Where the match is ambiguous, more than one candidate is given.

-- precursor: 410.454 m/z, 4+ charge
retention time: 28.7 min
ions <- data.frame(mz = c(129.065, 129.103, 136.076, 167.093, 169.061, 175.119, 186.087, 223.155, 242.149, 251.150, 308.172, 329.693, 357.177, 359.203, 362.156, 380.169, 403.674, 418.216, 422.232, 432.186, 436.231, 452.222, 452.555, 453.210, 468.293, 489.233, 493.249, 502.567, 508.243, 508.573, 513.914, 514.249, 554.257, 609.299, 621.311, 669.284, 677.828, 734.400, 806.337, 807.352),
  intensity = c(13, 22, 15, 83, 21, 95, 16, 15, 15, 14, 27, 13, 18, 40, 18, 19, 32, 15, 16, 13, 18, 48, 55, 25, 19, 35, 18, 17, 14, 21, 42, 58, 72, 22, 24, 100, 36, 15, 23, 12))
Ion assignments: 175.119 y1+ | 453.210 y3+ | 554.257 y4+ | 669.284 y5+ | 432.186 y6++ | 609.299 y9++ | 677.828 y10++ | 452.222 y10+++ | 513.914 y12+++ | 129.103 a2+ | 186.087 internal-GQ | 223.155 internal-HL-CO | 242.149 internal-LQ | 251.150 internal-HL | 308.172 internal-LH(+57.02) | 436.231 internal-QLH(+57.02) | 136.076 immonium Y | 452.555 y10+++ 13C | 514.249 y12+++ 13C
Hits:
#1 VGQHLQLH(+57.02)DTYDR: 30%
#2 VGQH(+57.02)LQLHDTYDR: 20%
#3 (+57.02)-VGQHLQLHDTYDR: 10%
#4 another sequence or form: 40%
Localization is not certain.
Neutral mass: 1637.787 Da

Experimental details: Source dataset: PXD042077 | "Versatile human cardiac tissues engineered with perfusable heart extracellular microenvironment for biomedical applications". The sample was obtained from Sus scrofa domesticus. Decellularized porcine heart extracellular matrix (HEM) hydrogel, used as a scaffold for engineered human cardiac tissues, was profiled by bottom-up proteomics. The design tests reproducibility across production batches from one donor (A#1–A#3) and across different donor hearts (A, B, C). The sample: material: decellularized heart extracellular matrix hydrogel. Digest: trypsin. MS/MS on Q Exactive HF, fragmentation by HCD.